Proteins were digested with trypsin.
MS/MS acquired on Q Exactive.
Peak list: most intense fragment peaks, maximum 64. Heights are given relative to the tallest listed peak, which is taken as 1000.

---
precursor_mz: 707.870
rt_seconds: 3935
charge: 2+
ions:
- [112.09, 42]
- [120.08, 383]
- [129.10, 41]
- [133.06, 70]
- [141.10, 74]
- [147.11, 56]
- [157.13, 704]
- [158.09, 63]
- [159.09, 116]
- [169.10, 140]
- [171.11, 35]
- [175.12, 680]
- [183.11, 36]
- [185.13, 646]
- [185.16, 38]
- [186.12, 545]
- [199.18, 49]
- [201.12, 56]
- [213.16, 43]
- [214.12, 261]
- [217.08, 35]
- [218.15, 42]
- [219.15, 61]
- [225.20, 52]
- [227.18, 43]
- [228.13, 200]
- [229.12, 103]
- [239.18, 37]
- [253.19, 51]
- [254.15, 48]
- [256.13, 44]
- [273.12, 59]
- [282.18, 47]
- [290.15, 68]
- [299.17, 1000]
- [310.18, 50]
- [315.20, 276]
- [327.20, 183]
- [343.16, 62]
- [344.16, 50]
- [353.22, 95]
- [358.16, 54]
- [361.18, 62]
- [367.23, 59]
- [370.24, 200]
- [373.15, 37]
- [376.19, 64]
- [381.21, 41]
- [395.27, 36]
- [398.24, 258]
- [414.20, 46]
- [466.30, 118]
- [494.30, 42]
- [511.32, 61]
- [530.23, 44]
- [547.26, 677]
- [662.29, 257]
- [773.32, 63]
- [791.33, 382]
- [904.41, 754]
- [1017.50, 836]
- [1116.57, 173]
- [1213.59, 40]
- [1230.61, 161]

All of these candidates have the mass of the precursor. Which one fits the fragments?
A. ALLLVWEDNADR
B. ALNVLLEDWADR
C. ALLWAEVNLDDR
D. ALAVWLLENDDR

Result: B, ALNVLLEDWADR. How many b and y ions does each candidate match? 5 for A, 14 for B, 4 for C and 4 for D.

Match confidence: near certain, 99%
Fragment assignments: 112.09: imm R-NH3 | 157.13: a2 | 158.09: y1-NH3 | 159.09: imm W | 175.12: y1 | 185.13: b2 | 185.16: int(VL-CO) | 186.12: int(NV-CO) | 199.18: int(LL-CO) | 213.16: int(VL) | 214.12: int(NV) | 227.18: int(LL) | 228.13: int(LN) | 273.12: y2-NH3 | 290.15: y2 | 299.17: b3 | 327.20: int(LNV) | 344.16: y3-NH3 | 358.16: int(LED) | 361.18: y3 | 370.24: a4 | 373.15: int(DWA) | 381.21: b4-NH3 | 398.24: b4 | 494.30: b5-NH3 | 511.32: b5 | 530.23: y4-NH3 | 547.26: y4 | 662.29: y5 | 773.32: y6-H2O | 791.33: y6 | 904.41: y7 | 1017.50: y8 | 1116.57: y9 | 1213.59: y10-NH3 | 1230.61: y10